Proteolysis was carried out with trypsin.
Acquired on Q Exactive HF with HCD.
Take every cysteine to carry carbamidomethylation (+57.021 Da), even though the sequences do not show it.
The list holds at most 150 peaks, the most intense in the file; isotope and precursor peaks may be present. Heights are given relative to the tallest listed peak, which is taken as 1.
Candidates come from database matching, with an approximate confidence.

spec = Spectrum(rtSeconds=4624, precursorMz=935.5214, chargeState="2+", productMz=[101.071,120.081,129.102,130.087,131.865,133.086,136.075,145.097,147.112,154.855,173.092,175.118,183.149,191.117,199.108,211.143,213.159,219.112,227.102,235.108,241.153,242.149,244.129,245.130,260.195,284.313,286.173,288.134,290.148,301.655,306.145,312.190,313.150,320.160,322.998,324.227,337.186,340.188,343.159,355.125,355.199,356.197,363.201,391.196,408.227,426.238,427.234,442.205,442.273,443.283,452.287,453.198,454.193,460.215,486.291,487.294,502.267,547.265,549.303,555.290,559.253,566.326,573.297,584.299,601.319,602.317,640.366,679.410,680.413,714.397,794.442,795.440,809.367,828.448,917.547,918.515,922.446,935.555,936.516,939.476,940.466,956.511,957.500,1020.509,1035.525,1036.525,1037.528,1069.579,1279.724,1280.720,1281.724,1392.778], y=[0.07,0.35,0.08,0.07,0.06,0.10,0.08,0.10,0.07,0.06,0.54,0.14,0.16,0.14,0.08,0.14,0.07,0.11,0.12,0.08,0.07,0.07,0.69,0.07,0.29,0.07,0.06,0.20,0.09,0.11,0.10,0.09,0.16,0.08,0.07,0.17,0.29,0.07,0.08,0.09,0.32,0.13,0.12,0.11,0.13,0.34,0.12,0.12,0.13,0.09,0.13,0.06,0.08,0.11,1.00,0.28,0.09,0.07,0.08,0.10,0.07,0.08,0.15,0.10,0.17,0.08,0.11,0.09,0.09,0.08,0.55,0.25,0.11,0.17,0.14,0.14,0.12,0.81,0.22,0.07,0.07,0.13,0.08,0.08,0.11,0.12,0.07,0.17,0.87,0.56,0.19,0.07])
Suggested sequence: TAAFSLPLLQNLDPELK
ID confidence: high, 99%
PTMs: none
Mass error: +1.9 ppm
Bond coverage: 12 of 16
Measured neutral mass: 1869.028 Da
Residues the ladder does not order: T1-A2, S5-L6, P7-L8, P14-E15
Fragment ions: 101.071 (immonium Q); 120.081 (immonium F); 129.102 (y1-H2O); 130.087 (y1-NH3); 145.097 (a2); 147.112 (y1); 173.092 (b2); 183.149 (LP-CO internal); 191.117 (AF-CO internal); 199.108 (PE-CO internal); 211.143 (LP internal); 219.112 (AF internal); 227.102 (PE internal); 235.108 (FS internal); 242.149 (LQ internal); 244.129 (b3); 245.130 (b3 isotope); 260.195 (y2); 288.134 (AFS-H2O internal); 290.148 (AAF internal); 306.145 (AFS internal); 324.227 (LPL internal); 340.188 (PEL internal); 343.159 (NLD internal); 363.201 (a4); 391.196 (b4); 452.287 (PLLQ internal); 460.215 (b5-H2O); 486.291 (y4); 487.294 (y4 isotope); 566.326 (PLLQN internal); 573.297 (b6-H2O); 584.299 (y5-NH3); 601.319 (y5); 602.317 (y5 isotope); 640.366 (y11²⁺); 679.410 (PLLQNL internal); 714.397 (y6); 828.448 (y7); 939.476 (y8-NH3); 956.511 (y8); 1069.579 (y9); 1279.724 (y11); 1280.720 (y11 isotope); 1281.724 (y11 2nd isotope)